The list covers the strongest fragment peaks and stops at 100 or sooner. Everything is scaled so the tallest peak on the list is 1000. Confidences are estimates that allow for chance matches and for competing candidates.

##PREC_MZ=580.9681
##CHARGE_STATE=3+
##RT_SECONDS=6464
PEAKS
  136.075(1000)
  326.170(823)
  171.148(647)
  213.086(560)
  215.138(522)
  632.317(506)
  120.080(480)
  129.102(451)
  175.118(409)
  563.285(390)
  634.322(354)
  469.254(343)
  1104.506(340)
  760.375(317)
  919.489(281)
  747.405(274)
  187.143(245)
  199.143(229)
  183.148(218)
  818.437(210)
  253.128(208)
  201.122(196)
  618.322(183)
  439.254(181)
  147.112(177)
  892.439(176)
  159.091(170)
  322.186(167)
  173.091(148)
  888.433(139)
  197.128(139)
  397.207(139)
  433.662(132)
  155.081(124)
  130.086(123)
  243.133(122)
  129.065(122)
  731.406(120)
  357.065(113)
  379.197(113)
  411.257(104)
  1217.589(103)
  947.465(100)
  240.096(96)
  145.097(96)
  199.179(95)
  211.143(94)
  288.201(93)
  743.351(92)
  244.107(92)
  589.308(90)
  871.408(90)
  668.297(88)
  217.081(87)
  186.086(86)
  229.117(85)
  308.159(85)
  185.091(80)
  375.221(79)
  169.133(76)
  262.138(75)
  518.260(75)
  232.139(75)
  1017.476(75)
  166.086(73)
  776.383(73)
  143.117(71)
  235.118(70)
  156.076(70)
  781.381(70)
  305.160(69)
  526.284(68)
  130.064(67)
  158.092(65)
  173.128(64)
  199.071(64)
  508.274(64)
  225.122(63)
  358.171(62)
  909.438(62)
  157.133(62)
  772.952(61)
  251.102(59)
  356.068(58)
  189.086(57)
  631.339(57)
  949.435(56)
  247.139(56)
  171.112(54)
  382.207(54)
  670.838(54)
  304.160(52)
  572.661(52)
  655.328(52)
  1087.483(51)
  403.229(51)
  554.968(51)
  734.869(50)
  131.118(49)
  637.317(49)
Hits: {"VVPDLISEQQYFFR": "99%"}
Elemental formula: C82H121N19O23
Calculated mass: 1739.8883 Da
Mass error: -3.3 ppm
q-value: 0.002
Source protein: Titin (Ttn, A2ASS6)
Position in protein: 17760-17773
Protein's organism: Mus musculus
Termini: one end was not made by the enzyme
What each peak is: 120.080 = F immonium, 136.075 = Y immonium, 158.092 = y1-NH3, 171.148 = a2, 175.118 = y1, 199.143 = b2, 305.160 = y2-NH3, 322.186 = y2, 326.170 = int PDL, 439.254 = int PDLI, 469.254 = y3, 526.284 = int PDLIS, 632.317 = y4, 655.328 = int PDLISE, 743.351 = y5-NH3, 760.375 = y5, 871.408 = y6-NH3, 888.433 = y6, 1017.476 = y7, 1087.483 = y8-NH3, 1104.506 = y8, 1217.589 = y9

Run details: The sample originates from Mus musculus. Proteolytic enzyme: trypsin. The fragmentation method was HCD, and the measurements were made on Q Exactive HF.